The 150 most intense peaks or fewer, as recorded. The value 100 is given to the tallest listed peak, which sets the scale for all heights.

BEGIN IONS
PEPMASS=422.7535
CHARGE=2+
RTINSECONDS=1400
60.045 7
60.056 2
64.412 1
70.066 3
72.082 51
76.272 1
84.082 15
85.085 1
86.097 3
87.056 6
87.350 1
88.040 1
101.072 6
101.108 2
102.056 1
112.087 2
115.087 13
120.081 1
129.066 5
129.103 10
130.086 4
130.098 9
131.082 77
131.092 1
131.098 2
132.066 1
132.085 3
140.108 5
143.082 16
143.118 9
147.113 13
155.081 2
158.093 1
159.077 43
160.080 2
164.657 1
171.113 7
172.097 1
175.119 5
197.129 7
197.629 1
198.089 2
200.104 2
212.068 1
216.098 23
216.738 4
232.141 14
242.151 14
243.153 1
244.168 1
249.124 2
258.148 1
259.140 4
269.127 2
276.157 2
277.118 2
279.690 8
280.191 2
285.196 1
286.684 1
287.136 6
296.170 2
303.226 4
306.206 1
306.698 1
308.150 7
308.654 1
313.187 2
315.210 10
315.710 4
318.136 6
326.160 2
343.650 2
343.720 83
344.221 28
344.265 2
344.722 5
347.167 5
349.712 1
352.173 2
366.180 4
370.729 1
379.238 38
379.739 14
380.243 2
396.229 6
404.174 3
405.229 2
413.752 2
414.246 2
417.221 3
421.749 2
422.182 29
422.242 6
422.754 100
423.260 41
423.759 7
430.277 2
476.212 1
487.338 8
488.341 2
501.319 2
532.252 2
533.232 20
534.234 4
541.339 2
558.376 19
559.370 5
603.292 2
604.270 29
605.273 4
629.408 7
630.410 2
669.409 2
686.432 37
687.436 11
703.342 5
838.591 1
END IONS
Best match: SAGAAK[+56.0262]RK
Confidence: fairly confident, 90%
Elemental formula: C35H65N13O11
Theoretical neutral mass: 843.4927 Da
Explained intensity: 67%
Backbone bonds with an ion: 6 of 7
Source protein: Histone H1.4 (H1-4, P10412)
Residues: 27-34
Fragment annotation:
- a1, 60.05
- Imm-K-NH3, 84.08
- Imm-K-NH3 isotope, 85.09
- AG-CO internal, 101.07
- Imm-K, 101.11
- Imm-R-NH3, 112.09
- AA-CO internal, 115.09
- AG internal, 129.07
- y1-H2O, 129.10
- y1-NH3, 130.09
- a2, 131.08
- AA internal, 143.08
- y1, 147.11
- b2, 159.08
- b2 isotope, 160.08
- b3-H2O, 198.09
- AGA internal, 200.10
- b3, 216.10
- a4, 259.14
- b4-H2O, 269.13
- y4^2+, 279.69
- y4^2+ isotope, 280.19
- b4, 287.14
- y5-NH3^2+, 306.70
- y5^2+, 315.21
- y5^2+ isotope, 315.71
- y6^2+, 343.72
- y6^2+ isotope, 344.22
- y6^2+ 2nd isotope, 344.72
- y7-NH3^2+, 370.73
- y7^2+, 379.24
- y7^2+ isotope, 379.74
- y7^2+ 2nd isotope, 380.24
- parent-H2O^2+, 413.75
- parent-NH3^2+, 414.25
- parent^2+, 422.75
- parent^2+ isotope, 423.26
- parent^2+ 2nd isotope, 423.76
- y3, 487.34
- y3 isotope, 488.34
- y4, 558.38
- y5, 629.41
- y5 isotope, 630.41
- y6-NH3, 669.41
- y6, 686.43
- y6 isotope, 687.44

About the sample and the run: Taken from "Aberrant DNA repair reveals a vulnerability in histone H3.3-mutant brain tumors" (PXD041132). The sample was obtained from Homo sapiens. Experimental condition: strain: U2OS; material: cells (histone gel bands from total extract). The protease here was trypsin. MS2 spectra: HCD, acquired on Q Exactive HF.